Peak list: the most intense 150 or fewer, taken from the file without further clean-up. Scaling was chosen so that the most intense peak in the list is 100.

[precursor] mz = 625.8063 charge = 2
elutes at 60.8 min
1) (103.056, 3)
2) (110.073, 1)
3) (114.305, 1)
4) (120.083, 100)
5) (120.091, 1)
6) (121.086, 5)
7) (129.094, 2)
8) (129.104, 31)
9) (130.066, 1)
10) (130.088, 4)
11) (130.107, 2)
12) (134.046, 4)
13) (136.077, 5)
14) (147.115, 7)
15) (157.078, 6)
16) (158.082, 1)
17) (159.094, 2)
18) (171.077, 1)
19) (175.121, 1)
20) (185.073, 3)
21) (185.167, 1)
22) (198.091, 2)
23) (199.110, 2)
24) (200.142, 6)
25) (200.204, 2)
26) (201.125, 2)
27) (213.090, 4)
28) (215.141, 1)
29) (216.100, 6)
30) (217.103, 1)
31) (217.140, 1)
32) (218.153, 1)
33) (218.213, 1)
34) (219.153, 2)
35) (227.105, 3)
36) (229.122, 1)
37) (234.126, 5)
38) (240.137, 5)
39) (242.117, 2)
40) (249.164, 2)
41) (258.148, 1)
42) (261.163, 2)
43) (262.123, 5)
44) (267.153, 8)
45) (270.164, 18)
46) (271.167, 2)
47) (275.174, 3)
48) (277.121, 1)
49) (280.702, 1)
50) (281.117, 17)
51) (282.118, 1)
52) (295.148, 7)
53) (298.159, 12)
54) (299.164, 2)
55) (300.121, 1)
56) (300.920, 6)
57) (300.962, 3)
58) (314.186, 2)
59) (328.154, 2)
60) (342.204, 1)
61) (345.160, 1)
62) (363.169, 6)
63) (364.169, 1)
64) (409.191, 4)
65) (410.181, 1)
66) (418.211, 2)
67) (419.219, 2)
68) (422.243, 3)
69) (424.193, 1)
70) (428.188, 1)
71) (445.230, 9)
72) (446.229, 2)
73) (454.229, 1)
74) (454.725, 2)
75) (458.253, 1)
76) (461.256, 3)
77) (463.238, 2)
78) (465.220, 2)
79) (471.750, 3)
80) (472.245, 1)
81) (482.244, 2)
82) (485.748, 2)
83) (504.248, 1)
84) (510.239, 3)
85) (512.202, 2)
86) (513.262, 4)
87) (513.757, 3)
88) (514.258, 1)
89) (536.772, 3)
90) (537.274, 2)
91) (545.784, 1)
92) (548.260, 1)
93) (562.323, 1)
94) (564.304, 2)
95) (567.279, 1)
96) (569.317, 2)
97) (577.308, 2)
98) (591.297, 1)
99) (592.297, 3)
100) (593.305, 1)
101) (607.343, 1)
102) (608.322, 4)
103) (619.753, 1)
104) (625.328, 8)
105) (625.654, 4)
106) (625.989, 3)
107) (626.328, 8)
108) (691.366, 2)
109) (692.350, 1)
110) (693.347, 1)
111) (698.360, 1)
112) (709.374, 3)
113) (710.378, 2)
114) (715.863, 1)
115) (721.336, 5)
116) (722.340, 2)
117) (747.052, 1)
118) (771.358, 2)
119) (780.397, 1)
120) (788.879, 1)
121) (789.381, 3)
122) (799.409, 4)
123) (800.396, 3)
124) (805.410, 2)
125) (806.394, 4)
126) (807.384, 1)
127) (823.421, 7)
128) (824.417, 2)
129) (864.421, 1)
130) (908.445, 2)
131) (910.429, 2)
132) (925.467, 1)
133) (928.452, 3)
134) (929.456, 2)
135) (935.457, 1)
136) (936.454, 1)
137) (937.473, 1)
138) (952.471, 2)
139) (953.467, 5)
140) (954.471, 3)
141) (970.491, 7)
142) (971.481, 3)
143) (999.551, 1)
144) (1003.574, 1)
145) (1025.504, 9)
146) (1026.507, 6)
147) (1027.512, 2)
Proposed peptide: AKNFFTNFFD (very high)
PTMs: none | Formula: C61H79N13O16 | Cleavages seen: 8 of 9 | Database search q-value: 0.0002 | Observed mass: 1249.598 Da | Residues whose order the peaks leave open: A1-K2
Assignments: 120.083 imm F, 281.117 y2, 823.421 b7, 970.491 b8, 200.142 b2, 363.169 internal FTN, 121.086 imm F isotope, 953.467 b8-NH3, 409.191 internal NFF, 134.046 y1, 806.394 b7-NH3, 608.322 b5, 510.239 internal NFFT, 954.471 b8-NH3 isotope, 461.256 b4, 709.374 b6, 824.417 b7 isotope, 691.366 b6-H2O, 805.410 b7-H2O, 710.378 b6 isotope, 485.748 b8++, 314.186 b3, 428.188 y3, 345.160 internal FTN-H2O, 692.350 b6-NH3, 591.297 b5-NH3, 410.181 y3-H2O, 364.169 internal FTN isotope, 282.118 y2 isotope

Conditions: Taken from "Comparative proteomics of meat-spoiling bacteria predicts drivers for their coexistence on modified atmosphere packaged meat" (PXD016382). Recorded for this sample: material: bacterial cells; medium: meat simulation medium; time: exponential growth phase. Digestion of the proteins employed trypsin. Instrument and fragmentation method: Q Exactive HF-X, HCD.